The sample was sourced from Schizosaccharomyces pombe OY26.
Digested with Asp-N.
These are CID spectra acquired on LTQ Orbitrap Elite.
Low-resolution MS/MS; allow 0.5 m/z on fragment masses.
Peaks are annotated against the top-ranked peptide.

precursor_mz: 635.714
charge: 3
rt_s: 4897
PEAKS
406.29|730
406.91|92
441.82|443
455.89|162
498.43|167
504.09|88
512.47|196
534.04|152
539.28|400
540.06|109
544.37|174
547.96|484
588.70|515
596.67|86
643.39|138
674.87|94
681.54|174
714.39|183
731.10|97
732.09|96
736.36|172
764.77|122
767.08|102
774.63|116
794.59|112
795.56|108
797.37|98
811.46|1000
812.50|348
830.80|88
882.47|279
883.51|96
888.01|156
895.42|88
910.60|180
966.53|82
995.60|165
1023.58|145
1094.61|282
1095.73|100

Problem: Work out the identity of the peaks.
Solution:
mz,ion
544.37,y5
643.39,y6
714.39,y7
811.46,y8
406.29,y8²⁺
882.47,y9
441.82,y9²⁺
995.60,y10
498.43,y10²⁺
797.37,b8
910.60,b9
455.89,b9²⁺
1023.58,b10
512.47,b10²⁺
1094.61,b11
547.96,b11²⁺
596.67,b12²⁺
681.54,b14²⁺
731.10,b15²⁺
830.80,b17²⁺
888.01,b18²⁺
539.28,b11-H2O²⁺ or b11-NH3²⁺
812.50,y8+i
883.51,y9+i
1095.73,b11+i

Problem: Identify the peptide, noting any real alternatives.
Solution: KAVGNVNNIIAPAVVKANL (0.99)

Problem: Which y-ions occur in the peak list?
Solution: y5, y6, y7, y8, y9 and y10.

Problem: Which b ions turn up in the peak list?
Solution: b8, b9, b10, b11, b12, b14, b15, b17 and b18.

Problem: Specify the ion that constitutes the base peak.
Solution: The ion at m/z 811.46 is y8, corresponding to the last 8 residues (PAVVKANL), charge 1+.

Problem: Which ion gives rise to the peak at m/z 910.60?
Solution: The peak at m/z 910.60 is assigned to b9, which represents the first 9 residues (KAVGNVNNI), charge 1+.